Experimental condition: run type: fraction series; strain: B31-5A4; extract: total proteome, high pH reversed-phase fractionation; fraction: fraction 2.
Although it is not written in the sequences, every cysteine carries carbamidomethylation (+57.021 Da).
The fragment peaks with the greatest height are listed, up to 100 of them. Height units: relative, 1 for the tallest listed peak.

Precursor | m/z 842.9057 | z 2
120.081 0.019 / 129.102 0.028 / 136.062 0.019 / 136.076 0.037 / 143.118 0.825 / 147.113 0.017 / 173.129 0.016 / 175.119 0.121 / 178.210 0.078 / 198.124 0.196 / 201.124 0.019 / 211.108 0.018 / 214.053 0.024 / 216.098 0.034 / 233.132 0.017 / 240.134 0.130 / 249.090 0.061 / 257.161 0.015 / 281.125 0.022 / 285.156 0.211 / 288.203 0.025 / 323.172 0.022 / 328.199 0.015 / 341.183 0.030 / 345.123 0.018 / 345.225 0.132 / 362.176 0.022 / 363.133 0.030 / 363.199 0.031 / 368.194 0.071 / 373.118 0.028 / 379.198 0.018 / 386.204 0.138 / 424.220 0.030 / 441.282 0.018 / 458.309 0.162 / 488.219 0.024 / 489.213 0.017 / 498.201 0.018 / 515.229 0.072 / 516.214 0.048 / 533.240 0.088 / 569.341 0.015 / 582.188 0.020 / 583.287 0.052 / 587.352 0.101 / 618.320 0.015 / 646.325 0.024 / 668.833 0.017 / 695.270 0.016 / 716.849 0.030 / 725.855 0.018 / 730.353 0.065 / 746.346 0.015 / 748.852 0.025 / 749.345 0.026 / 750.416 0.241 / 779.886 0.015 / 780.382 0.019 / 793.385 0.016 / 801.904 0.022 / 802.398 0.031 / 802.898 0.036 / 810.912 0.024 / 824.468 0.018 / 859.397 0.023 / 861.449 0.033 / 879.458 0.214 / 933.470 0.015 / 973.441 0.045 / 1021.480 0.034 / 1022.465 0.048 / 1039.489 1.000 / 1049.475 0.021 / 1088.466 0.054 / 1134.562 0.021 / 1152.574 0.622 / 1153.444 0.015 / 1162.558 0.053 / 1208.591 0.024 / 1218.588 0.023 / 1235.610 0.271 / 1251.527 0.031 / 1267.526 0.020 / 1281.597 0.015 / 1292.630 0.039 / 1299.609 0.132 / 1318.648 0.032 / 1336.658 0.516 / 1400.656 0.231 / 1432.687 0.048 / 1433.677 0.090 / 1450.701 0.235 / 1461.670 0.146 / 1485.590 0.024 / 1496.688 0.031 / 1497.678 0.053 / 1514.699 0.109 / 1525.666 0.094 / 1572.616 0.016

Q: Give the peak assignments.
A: 175.119 y1 +R, 288.203 y2 +L, 1039.489 y8, 1152.574 y9 +I, 1281.597 y10 +E, 257.161 b2 +KQ, 533.240 b4 +M[Oxidation]E, 646.325 b5 +I, 1021.480 y8-H2O, 1022.465 y8-NH3, 1134.562 y9-H2O, 240.134 b2-NH3, 515.229 b4-H2O, 516.214 b4-NH3, 1299.609 b11-H3PO4, 618.320 a5, 810.912 precursor-CH4SO 2+

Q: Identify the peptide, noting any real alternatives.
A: KQM[Oxidation]EIDEIIS[Phospho]NLR
ID confidence: 99%
Could also be: none found

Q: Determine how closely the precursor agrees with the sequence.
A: Error in ppm: +3.9 (calculated m/z 842.9024).

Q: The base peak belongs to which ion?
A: For m/z 1039.489, the assignment is y8: the last 8 residues (DEIISNLR), charge 1+.